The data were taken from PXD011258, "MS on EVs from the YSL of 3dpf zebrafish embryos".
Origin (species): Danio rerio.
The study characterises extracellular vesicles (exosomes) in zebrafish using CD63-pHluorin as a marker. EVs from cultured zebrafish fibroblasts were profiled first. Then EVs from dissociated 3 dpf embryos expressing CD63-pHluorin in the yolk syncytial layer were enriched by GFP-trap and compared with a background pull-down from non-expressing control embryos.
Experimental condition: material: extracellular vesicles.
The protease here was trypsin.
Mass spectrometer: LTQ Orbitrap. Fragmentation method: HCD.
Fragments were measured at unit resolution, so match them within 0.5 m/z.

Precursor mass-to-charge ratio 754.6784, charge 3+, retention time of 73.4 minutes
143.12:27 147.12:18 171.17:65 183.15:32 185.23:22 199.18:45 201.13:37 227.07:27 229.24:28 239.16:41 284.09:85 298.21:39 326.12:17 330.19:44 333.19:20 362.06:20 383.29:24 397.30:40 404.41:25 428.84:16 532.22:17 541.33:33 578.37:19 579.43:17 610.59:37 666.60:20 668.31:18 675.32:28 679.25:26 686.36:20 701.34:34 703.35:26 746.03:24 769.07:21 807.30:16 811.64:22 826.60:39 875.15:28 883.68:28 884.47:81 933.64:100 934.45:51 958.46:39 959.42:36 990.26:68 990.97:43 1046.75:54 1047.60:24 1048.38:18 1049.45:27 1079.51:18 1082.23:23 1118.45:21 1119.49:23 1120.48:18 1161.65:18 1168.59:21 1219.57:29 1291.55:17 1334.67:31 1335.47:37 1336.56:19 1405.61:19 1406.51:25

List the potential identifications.
VAILVDDMADTC(+57.02)GTVC(+57.02)HAADK, probability 99%

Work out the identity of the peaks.
143.12	a(2)
147.12	y(1)
171.17	b(2)
333.19	y(3)
397.30	b(4)
541.33	y(5)
610.59	y(11)^2
701.34	y(6)
703.35	y(13)^2
769.07	y(14)^2
826.60	y(15)^2
933.64	y(17)^2
958.46	y(9)
990.26	y(18)^2
1046.75	y(19)^2
1082.23	y(20)^2
1118.45	y(10)
1219.57	y(11)
1334.67	y(12)
1405.61	y(13)

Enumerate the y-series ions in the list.
y1, y3, y5, y6, y9, y10, y11, y12, y13, y14, y15, y17, y18, y19 and y20.

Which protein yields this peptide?
Ribose-phosphate pyrophosphokinase 1 (prps1a, Q4KME9), residues 217 to 237 (not unique: other genes encoding it, 1).

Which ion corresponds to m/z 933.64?
m/z 933.64: y(17)^2, the last 17 residues (VDDMADTCGTVCHAADK), charge 2+.